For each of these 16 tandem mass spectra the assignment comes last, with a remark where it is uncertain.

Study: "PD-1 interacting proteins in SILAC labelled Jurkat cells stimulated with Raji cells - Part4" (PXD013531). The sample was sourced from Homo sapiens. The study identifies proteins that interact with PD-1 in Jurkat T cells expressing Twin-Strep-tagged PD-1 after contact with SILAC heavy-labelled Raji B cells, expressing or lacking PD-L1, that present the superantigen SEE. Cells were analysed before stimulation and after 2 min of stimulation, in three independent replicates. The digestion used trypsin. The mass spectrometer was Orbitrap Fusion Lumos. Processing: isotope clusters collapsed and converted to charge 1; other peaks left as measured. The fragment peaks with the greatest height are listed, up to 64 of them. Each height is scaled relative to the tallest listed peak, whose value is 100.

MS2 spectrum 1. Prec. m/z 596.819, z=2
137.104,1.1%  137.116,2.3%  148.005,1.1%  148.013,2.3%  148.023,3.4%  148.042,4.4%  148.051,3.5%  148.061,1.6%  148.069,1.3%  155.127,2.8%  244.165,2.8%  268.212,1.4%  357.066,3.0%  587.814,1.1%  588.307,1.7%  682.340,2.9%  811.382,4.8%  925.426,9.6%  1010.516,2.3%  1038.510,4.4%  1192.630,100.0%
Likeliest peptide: SR[Label:13C(6)15N(4)]DLAEENLK[Label:13C(6)15N(2)] 85%
Stretches of unproven order: S1-E6
Matched peaks: y1-H2O (137.116) | y1 (155.127) | y2 (268.212) | precursor-H2O^2 (587.814) | precursor-NH3^2 (588.307) | b6 (682.340) | b7 (811.382) | b8 (925.426) | a9 (1010.516) | b9 (1038.510) | precursor (1192.630)

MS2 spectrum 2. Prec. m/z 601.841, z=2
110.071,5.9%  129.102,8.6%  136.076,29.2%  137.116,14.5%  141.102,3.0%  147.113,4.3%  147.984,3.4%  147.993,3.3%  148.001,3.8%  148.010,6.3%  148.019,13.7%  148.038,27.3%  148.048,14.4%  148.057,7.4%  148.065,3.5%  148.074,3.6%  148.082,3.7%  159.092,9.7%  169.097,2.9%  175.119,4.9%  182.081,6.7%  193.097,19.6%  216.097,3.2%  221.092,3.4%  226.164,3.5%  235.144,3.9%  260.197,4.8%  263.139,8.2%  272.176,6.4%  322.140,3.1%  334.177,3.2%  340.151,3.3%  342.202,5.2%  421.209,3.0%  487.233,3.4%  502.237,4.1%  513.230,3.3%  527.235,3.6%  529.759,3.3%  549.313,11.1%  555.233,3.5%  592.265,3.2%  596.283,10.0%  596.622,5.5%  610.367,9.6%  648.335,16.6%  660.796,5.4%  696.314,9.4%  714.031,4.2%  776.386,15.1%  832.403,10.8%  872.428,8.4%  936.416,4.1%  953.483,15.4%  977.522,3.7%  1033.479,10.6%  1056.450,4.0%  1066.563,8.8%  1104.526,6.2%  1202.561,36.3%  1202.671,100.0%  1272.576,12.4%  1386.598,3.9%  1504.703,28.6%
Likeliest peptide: K[Label:13C(6)15N(2)]IEFQPPEAK[Label:13C(6)15N(2)] 35%
Matched peaks: y1-H2O (137.116) | y2 (226.164) | y5 (549.313) | y8 (953.483) | b8 (977.522) | y9 (1066.563) | precursor (1202.671)

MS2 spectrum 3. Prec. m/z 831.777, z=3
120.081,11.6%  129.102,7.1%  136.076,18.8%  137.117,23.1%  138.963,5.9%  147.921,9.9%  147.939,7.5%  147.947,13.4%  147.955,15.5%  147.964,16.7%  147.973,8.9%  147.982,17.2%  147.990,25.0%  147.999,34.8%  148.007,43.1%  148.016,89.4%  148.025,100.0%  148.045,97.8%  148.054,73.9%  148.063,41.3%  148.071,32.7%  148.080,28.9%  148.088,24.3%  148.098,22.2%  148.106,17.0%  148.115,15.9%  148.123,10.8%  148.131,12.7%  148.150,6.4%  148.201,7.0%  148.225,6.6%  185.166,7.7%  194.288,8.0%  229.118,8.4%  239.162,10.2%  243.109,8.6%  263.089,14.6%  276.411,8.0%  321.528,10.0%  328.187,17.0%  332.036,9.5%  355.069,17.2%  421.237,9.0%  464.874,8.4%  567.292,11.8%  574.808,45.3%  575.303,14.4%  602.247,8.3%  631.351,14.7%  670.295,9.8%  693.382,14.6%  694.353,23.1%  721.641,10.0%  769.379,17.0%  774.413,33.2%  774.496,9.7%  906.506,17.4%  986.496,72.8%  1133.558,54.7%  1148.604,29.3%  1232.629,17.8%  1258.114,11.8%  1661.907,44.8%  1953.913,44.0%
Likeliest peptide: IDTHNIIVNQLVFPDPEK[Label:13C(6)15N(2)]PC[Carbamidomethyl]K[Label:13C(6)15N(2)] 90%
Stretches of unproven order: I1-D2, T3-I6, I7-V8, N9-Q10, P14-D15, P16-K21
Matched peaks: immonium F (120.081) | y1-H2O (137.117) | b2 (229.118) | y9^2 (567.292) | b10^2 (574.808) | b11^2 (631.351) | b6 (694.353) | y6 (774.413) | b8 (906.506) | y8 (986.496) | y9 (1133.558) | b10 (1148.604) | y10 (1232.629)

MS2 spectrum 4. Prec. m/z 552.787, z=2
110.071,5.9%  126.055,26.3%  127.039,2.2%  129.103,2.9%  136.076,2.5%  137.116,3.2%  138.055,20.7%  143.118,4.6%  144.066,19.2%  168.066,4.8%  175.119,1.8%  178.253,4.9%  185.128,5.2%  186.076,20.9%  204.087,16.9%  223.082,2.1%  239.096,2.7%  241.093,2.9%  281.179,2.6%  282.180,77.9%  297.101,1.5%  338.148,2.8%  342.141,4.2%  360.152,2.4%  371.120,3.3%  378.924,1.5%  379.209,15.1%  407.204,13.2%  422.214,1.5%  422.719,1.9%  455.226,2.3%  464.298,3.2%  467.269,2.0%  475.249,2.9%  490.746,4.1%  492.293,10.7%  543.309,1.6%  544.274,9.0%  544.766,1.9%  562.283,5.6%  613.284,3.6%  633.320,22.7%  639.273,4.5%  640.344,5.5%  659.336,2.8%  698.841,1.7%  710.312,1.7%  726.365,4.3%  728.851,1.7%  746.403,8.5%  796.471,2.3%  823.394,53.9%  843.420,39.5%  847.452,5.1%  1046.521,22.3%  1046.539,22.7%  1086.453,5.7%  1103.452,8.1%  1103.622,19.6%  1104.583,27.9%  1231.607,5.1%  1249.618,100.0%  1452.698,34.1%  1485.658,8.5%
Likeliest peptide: LAGHLSEDPR[Label:13C(6)15N(4)] 40%
Matched peaks: immonium H (110.071) | b2 (185.128) | y2 (282.180) | b4 (379.209) | a5 (464.298) | b5 (492.293) | precursor-NH3^2 (544.274) | y5 (613.284) | y6 (726.365) | b8 (823.394)

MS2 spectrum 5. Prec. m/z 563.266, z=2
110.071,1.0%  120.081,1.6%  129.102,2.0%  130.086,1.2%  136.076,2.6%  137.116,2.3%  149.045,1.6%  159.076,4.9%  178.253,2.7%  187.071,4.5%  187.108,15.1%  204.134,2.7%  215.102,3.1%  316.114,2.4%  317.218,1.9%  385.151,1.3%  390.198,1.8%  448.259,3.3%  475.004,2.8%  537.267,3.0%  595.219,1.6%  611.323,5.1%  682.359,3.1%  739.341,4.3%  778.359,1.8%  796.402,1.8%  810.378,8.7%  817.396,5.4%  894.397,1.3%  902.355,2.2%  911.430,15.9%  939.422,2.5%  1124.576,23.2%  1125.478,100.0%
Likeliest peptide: unknown

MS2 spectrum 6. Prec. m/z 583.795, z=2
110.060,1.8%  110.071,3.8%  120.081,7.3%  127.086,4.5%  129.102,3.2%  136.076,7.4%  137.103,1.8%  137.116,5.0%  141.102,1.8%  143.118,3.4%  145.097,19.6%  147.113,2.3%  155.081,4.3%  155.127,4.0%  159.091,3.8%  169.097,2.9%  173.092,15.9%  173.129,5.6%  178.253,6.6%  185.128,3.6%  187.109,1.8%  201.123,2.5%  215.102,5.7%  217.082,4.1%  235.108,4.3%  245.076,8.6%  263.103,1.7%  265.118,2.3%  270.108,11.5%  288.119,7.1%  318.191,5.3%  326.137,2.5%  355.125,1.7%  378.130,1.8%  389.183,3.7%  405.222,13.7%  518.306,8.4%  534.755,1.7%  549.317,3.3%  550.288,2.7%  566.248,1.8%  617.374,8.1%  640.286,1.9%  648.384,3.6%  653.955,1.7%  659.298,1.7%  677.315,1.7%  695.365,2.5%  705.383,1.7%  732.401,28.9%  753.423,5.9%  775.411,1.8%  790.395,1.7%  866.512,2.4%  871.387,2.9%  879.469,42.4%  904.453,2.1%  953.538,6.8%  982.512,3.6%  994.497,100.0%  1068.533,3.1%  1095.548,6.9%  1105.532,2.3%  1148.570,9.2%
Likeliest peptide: ATDFDVLSYK[Label:13C(6)15N(2)] 99%
Stretches of unproven order: none
Matched peaks: immonium F (120.081) | immonium Y (136.076) | y1-H2O (137.116) | a2 (145.097) | b2-H2O (155.081) | y1 (155.127) | b2 (173.092) | int. LS-CO (173.129) | int. DV-CO (187.109) | int. LS (201.123) | int. DV (215.102) | int. TD (217.082) | int. DF-CO (235.108) | int. DF (263.103) | b3-H2O (270.108) | b3 (288.119) | y2 (318.191) | int. DFD (378.130) | y3 (405.222) | y4 (518.306) | y5 (617.374) | y6 (732.401) | y7 (879.469) | y8 (994.497) | y9 (1095.548)

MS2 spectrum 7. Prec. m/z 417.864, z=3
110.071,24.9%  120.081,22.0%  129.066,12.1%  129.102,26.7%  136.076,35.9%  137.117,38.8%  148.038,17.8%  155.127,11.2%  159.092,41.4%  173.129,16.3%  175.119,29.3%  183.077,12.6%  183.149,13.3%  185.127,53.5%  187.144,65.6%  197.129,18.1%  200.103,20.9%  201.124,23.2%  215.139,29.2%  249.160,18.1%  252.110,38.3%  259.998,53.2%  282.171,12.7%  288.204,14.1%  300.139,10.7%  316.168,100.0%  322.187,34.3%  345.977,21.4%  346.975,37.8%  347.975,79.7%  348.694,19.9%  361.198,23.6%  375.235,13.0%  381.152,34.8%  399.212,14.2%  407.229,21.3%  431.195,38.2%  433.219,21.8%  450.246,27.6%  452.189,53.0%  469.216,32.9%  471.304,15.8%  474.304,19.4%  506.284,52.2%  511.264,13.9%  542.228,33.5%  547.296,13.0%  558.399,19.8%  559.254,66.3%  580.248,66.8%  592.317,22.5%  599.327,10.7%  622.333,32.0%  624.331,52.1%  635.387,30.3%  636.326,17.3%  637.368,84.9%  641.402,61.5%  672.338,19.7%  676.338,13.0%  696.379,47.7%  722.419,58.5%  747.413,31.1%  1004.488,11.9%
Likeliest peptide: NHEAQIQDMR[Label:13C(6)15N(4)] 99%
Stretches of unproven order: N1-H2
Matched peaks: immonium H (110.071) | y1 (185.127) | b2 (252.110) | y2 (316.168) | b3 (381.152) | y3 (431.195) | b4 (452.189) | y4-NH3 (542.228) | y4 (559.254) | b5 (580.248) | y5 (672.338)

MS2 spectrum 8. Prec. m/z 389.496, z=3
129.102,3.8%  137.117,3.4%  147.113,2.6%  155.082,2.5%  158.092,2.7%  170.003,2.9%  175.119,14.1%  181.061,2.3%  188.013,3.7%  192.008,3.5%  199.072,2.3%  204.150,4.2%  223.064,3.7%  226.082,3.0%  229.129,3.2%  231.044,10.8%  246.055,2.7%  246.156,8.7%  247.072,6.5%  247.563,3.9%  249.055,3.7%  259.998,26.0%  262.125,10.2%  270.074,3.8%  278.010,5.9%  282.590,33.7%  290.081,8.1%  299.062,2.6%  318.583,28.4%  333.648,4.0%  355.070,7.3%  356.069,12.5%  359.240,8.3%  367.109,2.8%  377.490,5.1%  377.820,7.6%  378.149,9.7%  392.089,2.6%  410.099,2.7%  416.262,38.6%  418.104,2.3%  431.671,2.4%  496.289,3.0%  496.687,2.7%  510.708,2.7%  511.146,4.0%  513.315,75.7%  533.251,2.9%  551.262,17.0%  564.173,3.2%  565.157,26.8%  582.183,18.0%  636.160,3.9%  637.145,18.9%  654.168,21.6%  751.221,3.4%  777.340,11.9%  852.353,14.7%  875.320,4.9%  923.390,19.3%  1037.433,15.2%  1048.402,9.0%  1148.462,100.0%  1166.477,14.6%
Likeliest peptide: ENAGEDPGLAR plus a calcium ion in place of two protons (+37.947 Da), site not determined 90%
Matched peaks: y1-NH3 (158.092) | y1 (175.119) | b2-H2O (226.082) | y2-NH3 (229.129) | y2 (246.156) | y6^2 (333.648) | y3 (359.240) | y4 (416.262) | y5-NH3 (496.289) | y10-NH3^2 (510.708) | y5 (513.315) | b6-H2O (636.160) | b6-NH3 (637.145) | b6 (654.168) | b7 (751.221) | y8 (852.353) | y9 (923.390) | y10 (1037.433) | precursor (1166.477)

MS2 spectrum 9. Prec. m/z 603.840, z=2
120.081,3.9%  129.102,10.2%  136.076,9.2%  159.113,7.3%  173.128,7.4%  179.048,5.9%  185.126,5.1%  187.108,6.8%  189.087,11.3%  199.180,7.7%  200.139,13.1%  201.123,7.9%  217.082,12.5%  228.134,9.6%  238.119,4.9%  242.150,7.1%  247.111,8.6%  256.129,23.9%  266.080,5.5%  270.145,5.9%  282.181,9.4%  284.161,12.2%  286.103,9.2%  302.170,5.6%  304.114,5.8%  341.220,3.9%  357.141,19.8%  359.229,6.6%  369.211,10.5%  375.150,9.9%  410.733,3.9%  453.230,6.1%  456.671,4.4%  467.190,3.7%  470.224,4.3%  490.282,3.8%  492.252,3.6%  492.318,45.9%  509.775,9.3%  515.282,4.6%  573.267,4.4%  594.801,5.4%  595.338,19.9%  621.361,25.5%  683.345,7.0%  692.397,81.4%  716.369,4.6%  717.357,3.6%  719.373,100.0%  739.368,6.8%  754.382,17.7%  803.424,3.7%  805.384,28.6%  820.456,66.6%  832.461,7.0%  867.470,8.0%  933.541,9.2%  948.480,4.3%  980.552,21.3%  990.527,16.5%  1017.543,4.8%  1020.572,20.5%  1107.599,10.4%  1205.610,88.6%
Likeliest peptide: VSSLQAEPLPR[Label:13C(6)15N(4)] 99%
Stretches of unproven order: P8-L9
Matched peaks: a2 (159.113) | y1 (185.126) | b2 (187.108) | b3-H2O (256.129) | y2 (282.181) | b4-H2O (369.211) | y7^2 (410.733) | y4 (492.318) | b5 (515.282) | y5 (621.361) | y6 (692.397) | y7-NH3 (803.424) | y7 (820.456) | y8 (933.541) | y9 (1020.572) | y10 (1107.599)

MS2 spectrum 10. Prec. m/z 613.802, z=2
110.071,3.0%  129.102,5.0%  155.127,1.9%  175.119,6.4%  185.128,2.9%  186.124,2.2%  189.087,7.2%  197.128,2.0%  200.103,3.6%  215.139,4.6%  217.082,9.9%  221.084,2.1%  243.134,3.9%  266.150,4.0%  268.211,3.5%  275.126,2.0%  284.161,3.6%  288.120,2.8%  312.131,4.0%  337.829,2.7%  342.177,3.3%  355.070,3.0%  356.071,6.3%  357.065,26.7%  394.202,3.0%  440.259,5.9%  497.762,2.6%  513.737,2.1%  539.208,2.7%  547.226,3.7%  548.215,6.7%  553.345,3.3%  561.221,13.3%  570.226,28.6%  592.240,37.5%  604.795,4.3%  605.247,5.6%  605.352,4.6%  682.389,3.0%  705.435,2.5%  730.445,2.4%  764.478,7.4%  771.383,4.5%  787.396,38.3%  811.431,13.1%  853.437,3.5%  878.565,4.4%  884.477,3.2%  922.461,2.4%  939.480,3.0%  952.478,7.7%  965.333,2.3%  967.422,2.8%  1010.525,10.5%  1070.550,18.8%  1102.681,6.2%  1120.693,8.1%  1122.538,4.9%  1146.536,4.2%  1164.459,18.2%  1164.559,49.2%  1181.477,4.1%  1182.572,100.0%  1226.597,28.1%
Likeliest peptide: SEAQEEIGDLK[Label:13C(6)15N(2)] 90%
Stretches of unproven order: S1-E2, G8-D9
Matched peaks: y1 (155.127) | a2 (189.087) | b2 (217.082) | y2 (268.211) | b3 (288.120) | y4 (440.259) | y5 (553.345) | precursor-H2O^2 (604.795) | y6 (682.389) | y7 (811.431) | y8-NH3 (922.461) | y8 (939.480) | y9 (1010.525) | y10-NH3 (1122.538) | precursor (1226.597)

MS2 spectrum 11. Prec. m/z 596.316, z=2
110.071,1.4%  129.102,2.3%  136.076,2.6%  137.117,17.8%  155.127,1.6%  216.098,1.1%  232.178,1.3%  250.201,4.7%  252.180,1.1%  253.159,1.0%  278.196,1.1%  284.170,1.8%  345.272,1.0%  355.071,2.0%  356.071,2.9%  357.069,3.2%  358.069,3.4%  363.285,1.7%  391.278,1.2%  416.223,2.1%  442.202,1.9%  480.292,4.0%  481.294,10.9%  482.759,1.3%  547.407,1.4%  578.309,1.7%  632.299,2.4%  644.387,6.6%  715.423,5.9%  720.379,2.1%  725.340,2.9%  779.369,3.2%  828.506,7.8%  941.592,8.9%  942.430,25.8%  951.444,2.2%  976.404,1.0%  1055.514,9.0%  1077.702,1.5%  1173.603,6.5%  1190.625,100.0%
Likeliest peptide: K[Label:13C(6)15N(2)]IYFTDSSSK[Label:13C(6)15N(2)] 99%
Stretches of unproven order: T5-D6
Matched peaks: immonium Y (136.076) | y1-H2O (137.117) | y1 (155.127) | b2 (250.201) | y4 (416.223) | y6 (632.299) | y7 (779.369) | y8 (942.430) | y9 (1055.514)

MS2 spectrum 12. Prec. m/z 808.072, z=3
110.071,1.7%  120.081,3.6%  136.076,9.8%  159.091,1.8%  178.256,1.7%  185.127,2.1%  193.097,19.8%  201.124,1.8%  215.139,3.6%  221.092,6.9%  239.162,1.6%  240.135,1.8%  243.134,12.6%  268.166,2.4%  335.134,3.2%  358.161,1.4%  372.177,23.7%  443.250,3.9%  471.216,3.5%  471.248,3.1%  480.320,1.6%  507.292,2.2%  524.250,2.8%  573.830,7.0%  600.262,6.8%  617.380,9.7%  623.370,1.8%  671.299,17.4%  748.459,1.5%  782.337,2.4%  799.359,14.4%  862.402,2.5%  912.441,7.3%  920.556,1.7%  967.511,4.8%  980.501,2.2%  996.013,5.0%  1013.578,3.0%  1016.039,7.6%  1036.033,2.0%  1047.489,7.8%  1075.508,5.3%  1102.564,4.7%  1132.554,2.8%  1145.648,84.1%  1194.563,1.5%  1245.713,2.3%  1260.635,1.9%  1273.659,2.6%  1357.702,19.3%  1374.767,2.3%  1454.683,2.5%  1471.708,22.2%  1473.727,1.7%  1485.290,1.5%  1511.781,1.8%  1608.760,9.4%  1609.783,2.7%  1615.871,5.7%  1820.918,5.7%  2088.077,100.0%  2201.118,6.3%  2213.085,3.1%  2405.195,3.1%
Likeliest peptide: GYNPGLLVHPDLAYLQAEGGGDR[Label:13C(6)15N(4)] 99%
Stretches of unproven order: G1-Y2, L7-V8, P10-A13, G19-D22
Matched peaks: immonium H (110.071) | immonium Y (136.076) | y1 (185.127) | a2 (193.097) | b2 (221.092) | int. PGL (268.166) | b3 (335.134) | y5 (471.216) | int. PGLLV (480.320) | y6 (600.262) | int. PGLLVH (617.380) | y7 (671.299) | y8-NH3 (782.337) | y8 (799.359) | y9 (912.441) | y18^2 (967.511) | y19^2 (996.013) | y20-NH3^2 (1036.033) | y10 (1075.508) | y14-NH3 (1454.683) | y14 (1471.708) | y15 (1608.760) | y17 (1820.918) | y20 (2088.077)

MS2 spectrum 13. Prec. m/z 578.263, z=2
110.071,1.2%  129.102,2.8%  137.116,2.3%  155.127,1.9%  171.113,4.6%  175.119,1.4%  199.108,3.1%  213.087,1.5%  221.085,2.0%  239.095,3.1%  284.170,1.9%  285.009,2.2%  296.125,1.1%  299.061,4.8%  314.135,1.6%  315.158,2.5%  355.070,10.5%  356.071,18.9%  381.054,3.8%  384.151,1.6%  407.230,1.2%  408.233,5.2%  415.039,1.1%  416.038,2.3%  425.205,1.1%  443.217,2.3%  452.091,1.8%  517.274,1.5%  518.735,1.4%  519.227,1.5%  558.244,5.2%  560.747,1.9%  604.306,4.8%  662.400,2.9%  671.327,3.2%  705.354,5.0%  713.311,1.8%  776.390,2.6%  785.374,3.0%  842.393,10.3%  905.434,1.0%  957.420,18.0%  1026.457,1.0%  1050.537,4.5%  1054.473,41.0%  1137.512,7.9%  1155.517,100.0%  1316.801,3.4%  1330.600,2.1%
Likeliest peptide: TPDGNLDQC[Carbamidomethyl]K[Label:13C(6)15N(2)] 99%
Stretches of unproven order: none
Matched peaks: y1-H2O (137.116) | y1 (155.127) | a2 (171.113) | b2 (199.108) | b3-H2O (296.125) | b3 (314.135) | y2 (315.158) | int. PDGN (384.151) | y3-H2O (425.205) | y3 (443.217) | y9-H2O^2 (518.735) | y9-NH3^2 (519.227) | y4 (558.244) | y5 (671.327) | b7 (713.311) | y6 (785.374) | y7 (842.393) | y8 (957.420) | y9 (1054.473) | precursor (1155.517)

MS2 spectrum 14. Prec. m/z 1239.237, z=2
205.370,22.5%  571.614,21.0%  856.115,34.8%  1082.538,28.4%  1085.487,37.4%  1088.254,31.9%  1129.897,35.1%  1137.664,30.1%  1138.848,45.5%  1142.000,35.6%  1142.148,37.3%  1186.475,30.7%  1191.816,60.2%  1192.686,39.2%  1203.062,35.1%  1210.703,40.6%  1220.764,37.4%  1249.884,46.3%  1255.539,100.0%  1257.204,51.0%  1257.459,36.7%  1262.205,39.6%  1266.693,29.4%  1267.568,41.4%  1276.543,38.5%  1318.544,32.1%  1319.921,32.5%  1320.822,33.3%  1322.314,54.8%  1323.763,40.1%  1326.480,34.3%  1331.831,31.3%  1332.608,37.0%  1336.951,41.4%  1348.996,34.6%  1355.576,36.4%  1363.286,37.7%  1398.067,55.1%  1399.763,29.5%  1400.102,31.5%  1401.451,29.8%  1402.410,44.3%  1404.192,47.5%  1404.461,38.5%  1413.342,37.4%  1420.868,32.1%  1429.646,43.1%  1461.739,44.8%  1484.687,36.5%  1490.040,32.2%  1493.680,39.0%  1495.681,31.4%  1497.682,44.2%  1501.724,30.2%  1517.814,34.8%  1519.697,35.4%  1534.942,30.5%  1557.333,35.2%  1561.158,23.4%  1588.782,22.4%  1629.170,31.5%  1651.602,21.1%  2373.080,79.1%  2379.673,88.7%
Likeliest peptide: EGVK[Label:13C(6)15N(2)]VMPNAIVQSVGVSSGK[Label:13C(6)15N(2)]LLIK[Label:13C(6)15N(2)] 40%
Matched peaks: y13 (1331.831) | b15 (1517.814)

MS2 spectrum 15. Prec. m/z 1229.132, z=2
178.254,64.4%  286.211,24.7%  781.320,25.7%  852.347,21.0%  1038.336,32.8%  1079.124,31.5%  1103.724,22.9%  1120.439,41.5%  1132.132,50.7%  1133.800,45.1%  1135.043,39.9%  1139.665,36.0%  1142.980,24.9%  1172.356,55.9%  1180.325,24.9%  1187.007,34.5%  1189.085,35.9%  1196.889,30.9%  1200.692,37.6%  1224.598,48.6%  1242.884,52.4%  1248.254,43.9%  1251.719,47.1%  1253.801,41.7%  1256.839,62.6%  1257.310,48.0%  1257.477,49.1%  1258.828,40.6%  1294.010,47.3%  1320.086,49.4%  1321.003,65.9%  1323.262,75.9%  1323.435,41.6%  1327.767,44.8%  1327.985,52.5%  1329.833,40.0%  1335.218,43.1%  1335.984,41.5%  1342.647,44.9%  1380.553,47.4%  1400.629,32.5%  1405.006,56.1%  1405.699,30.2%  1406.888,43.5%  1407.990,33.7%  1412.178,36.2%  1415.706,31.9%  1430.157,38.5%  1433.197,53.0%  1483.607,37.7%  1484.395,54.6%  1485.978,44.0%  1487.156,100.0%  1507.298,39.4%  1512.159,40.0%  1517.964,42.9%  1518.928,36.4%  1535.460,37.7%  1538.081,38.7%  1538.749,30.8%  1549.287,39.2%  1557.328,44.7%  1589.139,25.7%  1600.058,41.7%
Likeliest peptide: DEPDTMHTR[Label:13C(6)15N(4)]LK[Label:13C(6)15N(2)]YSILQQTPR[Label:13C(6)15N(4)] 60%
Matched peaks: y10 (1251.719) | b11 (1342.647)

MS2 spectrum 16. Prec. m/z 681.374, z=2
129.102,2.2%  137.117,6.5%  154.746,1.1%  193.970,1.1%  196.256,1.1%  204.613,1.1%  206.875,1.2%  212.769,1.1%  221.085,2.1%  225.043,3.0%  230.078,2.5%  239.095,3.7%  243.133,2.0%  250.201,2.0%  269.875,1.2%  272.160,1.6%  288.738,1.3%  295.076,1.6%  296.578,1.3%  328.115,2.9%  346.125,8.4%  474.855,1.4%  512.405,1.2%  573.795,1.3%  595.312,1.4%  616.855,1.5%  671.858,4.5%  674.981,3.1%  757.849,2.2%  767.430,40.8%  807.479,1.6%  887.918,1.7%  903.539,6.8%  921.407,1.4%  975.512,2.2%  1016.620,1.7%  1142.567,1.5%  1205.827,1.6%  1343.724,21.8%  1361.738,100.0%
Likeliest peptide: ESELK[Label:13C(6)15N(2)]PLVGESR[Label:13C(6)15N(4)] 75%
Matched peaks: y2 (272.160) | b3-H2O (328.115) | b3 (346.125) | y11^2 (616.855) | y7 (767.430) | y8 (903.539) | y9 (1016.620) | precursor (1361.738)